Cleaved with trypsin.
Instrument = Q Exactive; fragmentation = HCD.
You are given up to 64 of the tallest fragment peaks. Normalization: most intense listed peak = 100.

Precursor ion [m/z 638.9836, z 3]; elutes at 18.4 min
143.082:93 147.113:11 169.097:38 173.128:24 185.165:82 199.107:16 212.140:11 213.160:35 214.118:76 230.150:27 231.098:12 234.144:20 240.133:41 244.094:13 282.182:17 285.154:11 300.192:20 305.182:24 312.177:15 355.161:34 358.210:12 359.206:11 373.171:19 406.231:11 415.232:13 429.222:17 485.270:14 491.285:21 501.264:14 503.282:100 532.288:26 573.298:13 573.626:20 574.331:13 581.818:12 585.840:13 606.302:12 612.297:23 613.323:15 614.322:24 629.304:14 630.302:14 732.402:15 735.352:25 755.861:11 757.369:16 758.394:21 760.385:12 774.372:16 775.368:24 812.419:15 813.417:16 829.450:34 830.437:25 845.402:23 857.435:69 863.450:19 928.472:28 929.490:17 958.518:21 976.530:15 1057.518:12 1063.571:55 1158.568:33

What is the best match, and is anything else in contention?
* AAAAGGETKTEAPEQPTSAK (prob. 99%)

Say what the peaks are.
  147.113 y1
  305.182 y3
  406.231 y4
  503.282 y5
  760.385 y7
  857.435 y8
  429.222 y8^2
  928.472 y9
  1057.518 y10
  1158.568 y11
  143.082 b2
  214.118 b3
  285.154 b4
  485.270 y5-18
  244.094 internal GGE
  355.161 internal PEQ

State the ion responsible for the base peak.
Peak m/z 503.282 -> y5: the last 5 residues (PTSAK), charge 1+.

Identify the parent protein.
Transcriptional activator HAP2 (MMYC01_209415, A0A175VUE8), residues 259 to 278.

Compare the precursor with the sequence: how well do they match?
That is an error of -2.1 ppm, since the calculated m/z is 638.9850.